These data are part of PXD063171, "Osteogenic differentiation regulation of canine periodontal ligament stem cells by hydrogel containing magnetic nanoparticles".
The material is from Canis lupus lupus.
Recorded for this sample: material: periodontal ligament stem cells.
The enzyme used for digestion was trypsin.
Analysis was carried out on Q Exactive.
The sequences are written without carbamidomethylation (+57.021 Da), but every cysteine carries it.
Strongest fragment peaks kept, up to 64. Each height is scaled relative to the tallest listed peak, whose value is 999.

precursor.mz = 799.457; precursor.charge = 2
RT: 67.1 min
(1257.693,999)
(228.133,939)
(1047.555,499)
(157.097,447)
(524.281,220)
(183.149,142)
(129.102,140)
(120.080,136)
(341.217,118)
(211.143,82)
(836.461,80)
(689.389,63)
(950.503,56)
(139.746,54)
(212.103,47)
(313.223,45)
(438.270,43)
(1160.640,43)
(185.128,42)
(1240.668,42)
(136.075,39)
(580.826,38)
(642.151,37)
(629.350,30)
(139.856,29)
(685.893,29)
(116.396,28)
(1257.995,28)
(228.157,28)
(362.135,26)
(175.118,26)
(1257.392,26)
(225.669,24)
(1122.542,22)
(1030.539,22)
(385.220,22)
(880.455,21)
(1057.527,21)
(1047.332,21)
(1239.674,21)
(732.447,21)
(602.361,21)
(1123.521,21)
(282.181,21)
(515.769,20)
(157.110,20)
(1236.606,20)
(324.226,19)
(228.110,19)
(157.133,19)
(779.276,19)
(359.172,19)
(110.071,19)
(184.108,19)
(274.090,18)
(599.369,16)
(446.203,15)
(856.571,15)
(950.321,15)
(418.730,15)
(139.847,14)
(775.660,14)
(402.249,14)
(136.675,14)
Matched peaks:
* 1257.69 = y11
* 228.13 = b2
* 1047.56 = y9
* 157.10 = b1
* 524.28 = y9++
* 183.15 = int LP-CO
* 129.10 = a1
* 120.08 = Imm-F
* 341.22 = b3
* 211.14 = int LP
* 836.46 = y7
* 689.39 = y6
* 950.50 = y8
* 212.10 = int PN
* 313.22 = a3
* 438.27 = b4
* 1160.64 = y10
* 185.13 = int AL
* 1240.67 = y11-NH3
* 580.83 = y10++
* 629.35 = y11++
* 685.89 = y12++
* 175.12 = y1
* 385.22 = y3-NH3
* 1239.67 = y11-H2O
* 602.36 = y5
* 282.18 = int ALP
* 515.77 = y9-NH3++
* 157.11 = y1-H2O
* 324.23 = int LPL
* 157.13 = int AL-CO
* 359.17 = int PNF
* 184.11 = int PN-CO
* 446.20 = int PNFS
* 418.73 = y7++
* 402.25 = y3
First choice: (carb)-IALPLPNFSSLNLR (confidence 90%)
Mods: carbamylation on the N-terminus; Molecular formula: C73H120N20O20; Theoretical neutral mass: 1596.8988 Da; Share of listed intensity explained: 87%; Backbone bonds with an ion: 11 of 13; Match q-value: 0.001; Observed mass: 1596.899 Da; Residues whose order the peaks leave open: S10-L11, N12-L13